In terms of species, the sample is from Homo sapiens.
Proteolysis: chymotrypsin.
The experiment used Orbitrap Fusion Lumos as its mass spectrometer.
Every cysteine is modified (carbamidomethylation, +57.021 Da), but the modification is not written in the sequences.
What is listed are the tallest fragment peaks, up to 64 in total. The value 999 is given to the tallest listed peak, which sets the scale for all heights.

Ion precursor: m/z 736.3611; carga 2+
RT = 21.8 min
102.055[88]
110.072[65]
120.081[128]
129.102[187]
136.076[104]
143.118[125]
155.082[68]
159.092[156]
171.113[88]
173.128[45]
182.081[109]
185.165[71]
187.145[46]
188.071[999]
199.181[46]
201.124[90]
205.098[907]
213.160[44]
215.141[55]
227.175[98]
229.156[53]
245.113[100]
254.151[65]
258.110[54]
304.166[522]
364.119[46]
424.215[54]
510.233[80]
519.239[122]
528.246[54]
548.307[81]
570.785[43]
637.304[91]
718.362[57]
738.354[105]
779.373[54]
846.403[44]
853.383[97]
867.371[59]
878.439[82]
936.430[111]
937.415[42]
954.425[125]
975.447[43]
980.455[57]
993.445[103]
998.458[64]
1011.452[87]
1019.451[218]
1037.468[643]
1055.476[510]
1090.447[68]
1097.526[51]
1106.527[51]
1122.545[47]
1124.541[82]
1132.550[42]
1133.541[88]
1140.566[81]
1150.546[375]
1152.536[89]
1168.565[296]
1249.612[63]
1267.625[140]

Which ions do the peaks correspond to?
y(1) 205.098, y(2) 304.166, b(2) 171.113, b(6) 637.304, b(7) 738.354, b(8) 853.383, b(9) 954.425, b(10) 1055.476, b(10)(2+) 528.246, b(11) 1168.565, b(12) 1267.625, b(9)-H2O 936.430, b(9)-NH3 937.415, b(10)-H2O 1037.468, b(10)-H2O(2+) 519.239, b(11)-H2O 1150.546, b(12)-H2O 1249.612, a(2) 143.118, a(11) 1140.566, internal IV-CO 185.165, internal TI-CO 187.145, internal IV 213.160, internal TI 215.141, imm(H) 110.072, imm(W) 159.092

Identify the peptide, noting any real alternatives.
{"GINNTHTDTTIVW": "firm, 99%"}

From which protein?
PIK3R3 upstream open reading frame protein (P3R3URF, A0A087WWA1), residues 64 to 76.

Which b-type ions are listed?
b2, b6, b7, b8, b9, b10, b11 and b12.

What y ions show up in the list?
y1 and y2.